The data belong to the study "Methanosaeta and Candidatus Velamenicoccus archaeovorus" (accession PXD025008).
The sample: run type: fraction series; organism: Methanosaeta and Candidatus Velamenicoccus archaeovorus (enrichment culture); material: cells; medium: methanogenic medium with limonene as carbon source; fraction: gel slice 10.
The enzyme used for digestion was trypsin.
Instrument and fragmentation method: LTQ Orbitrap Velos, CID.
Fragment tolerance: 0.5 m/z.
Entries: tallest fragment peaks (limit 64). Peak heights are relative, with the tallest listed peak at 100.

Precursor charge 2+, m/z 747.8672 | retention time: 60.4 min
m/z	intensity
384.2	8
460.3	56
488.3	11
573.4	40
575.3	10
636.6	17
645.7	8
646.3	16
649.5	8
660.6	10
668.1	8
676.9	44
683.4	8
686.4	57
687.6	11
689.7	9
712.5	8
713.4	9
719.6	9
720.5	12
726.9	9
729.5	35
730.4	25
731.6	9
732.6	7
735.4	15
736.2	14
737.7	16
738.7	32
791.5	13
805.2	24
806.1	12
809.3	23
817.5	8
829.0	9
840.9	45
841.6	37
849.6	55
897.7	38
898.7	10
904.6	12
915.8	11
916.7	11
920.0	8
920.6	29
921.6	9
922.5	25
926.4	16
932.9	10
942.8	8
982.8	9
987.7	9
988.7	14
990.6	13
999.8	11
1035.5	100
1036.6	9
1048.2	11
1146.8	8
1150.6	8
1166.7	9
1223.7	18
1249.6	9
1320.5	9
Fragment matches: [(573.4, "y5"), (686.4, "y6"), (849.6, "y7"), (920.6, "y8"), (1166.7, "y10"), (1223.7, "y11"), (676.9, "y12++"), (712.5, "y13++"), (575.3, "b6"), (646.3, "b7"), (809.3, "b8"), (922.5, "b9"), (1150.6, "b11"), (1249.6, "b12"), (668.1, "y12-H2O++"), (460.3, "y4 or b5"), (1035.5, "y9 or b10"), (738.7, "precursor-H2O++"), (687.6, "y6 M+1"), (921.6, "y8 M+1")]
Suggested sequence: AAEGMDAYLLDVAR (prob. 0.99)
Calculated monoisotopic mass: 1493.7184 Da; Error: +0.9 ppm; Explained intensity: 48%; Cleavages seen: 10 of 13; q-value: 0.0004; Observed mass: 1493.720 Da; Order not shown by the fragments: M5-D6, L10-D11, A13-R14